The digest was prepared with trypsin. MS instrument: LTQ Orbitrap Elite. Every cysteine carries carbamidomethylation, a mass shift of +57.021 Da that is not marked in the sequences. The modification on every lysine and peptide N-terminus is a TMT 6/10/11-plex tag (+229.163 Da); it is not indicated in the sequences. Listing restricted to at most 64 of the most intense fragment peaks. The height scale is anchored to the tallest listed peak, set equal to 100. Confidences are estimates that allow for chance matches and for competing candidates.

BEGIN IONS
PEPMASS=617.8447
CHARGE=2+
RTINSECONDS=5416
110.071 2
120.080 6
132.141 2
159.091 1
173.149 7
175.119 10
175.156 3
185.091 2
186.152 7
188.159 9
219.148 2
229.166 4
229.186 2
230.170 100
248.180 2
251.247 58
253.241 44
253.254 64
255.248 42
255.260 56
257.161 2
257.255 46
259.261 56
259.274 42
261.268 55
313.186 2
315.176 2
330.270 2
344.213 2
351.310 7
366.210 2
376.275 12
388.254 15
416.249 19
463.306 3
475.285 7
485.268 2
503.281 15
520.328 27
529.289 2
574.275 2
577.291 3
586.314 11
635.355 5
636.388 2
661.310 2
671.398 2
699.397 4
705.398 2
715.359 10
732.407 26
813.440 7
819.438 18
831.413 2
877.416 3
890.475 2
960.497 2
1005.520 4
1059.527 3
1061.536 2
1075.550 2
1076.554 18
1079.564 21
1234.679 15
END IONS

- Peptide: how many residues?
  Its length is 7 residues.

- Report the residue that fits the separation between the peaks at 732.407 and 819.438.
  The two peaks differ by 87.031; this matches serine (S), residue mass 87.032.

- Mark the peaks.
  {"immonium W": 159.09, "intact tag": 230.17, "y1": 376.28, "a1": 388.25, "b1": 416.25, "y2": 463.31, "a2": 475.29, "b2-H2O": 485.27, "b2": 503.28, "y3": 520.33, "y4": 635.36, "b4": 715.36, "y5": 732.41, "y6": 819.44, "precursor": 1234.68}

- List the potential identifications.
  WSPDGSK - very high, 99%

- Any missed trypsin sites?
  No, none.

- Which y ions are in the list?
  y1, y2, y3, y4, y5 and y6.

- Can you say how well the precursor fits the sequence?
  The m/z calculates to 617.8452, so the error is -0.9 ppm.

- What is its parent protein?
  Aladin (MGAL_10B045317, A0A8B6GVE8), residues 296 to 302; it is shared, with other genes numbering 1.